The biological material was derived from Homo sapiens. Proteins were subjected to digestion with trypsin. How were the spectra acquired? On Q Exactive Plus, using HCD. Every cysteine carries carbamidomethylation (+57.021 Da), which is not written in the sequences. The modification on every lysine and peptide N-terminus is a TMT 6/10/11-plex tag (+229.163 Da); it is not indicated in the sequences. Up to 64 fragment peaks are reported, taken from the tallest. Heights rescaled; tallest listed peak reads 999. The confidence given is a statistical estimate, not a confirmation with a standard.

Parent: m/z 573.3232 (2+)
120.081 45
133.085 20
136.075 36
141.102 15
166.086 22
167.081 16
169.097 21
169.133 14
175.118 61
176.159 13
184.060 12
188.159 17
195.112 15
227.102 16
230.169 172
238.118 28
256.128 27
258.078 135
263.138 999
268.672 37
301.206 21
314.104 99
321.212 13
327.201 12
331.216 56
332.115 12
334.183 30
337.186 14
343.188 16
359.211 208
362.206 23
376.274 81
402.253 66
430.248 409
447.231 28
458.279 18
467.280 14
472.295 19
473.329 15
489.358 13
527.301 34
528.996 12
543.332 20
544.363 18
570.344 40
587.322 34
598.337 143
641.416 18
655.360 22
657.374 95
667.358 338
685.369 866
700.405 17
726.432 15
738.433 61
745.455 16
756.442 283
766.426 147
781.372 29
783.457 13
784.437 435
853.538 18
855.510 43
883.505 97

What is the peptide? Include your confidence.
{"EAPASVVPF": "confident"}

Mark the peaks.
166.09 = y1; 263.14 = y2; 362.21 = y3; 359.21 = b1; 430.25 = b2; 527.30 = b3; 598.34 = b4; 685.37 = b5; 784.44 = b6; 883.51 = b7; 667.36 = b5-H2O; 766.43 = b6-H2O; 331.22 = a1; 402.25 = a2; 570.34 = a4; 657.37 = a5; 756.44 = a6; 855.51 = a7; 141.10 = int(AP-CO); 169.10 = int(AP); 238.12 = int(PAS-H2O); 256.13 = int(PAS); 120.08 = Imm-F; 230.17 = cleaved tag

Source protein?
Ubiquitin carboxyl-terminal hydrolase 39 (USP39, Q53GS9), residues 61 to 69.

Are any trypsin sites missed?
Zero missed sites.

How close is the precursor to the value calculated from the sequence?
We calculate m/z 573.3238, so the error is -1.1 ppm.